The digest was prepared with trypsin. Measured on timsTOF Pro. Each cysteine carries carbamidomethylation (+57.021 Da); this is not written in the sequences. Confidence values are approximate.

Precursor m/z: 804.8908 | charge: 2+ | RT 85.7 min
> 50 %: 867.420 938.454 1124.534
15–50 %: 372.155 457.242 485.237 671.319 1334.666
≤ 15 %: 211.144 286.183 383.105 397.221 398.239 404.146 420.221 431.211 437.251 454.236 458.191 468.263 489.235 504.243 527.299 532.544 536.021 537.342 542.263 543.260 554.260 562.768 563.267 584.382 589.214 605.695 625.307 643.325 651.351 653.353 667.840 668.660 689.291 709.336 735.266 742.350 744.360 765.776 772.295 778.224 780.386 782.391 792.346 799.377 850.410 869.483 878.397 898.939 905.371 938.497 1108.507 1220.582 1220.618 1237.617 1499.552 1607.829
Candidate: (pyro)-QYPIWASEDVYVR
Reliability: 99%
Runners-up: none in contention
Formula: C76H105N17O22
Monoisotopic mass: 1607.7620 Da
Precursor mass error: +3.1 ppm
Matched intensity: 77%
Measured neutral mass: 1607.767 Da
Annotated peaks: internal PI at 211.144 | b3 at 372.155 | internal PIW at 397.221 | y3-17 at 420.221 | y3 at 437.251 | a4 at 457.242 | b4 at 485.237 | y9-17(2+) at 554.260 | y9(2+) at 562.768 | a5 at 643.325 | y5 at 651.351 | y11(2+) at 667.840 | b5 at 671.319 | b6 at 742.350 | y6 at 780.386 | y7 at 867.420 | y8 at 938.454 | y9 at 1124.534 | y10-17 at 1220.582 | y10 at 1237.617 | y11 at 1334.666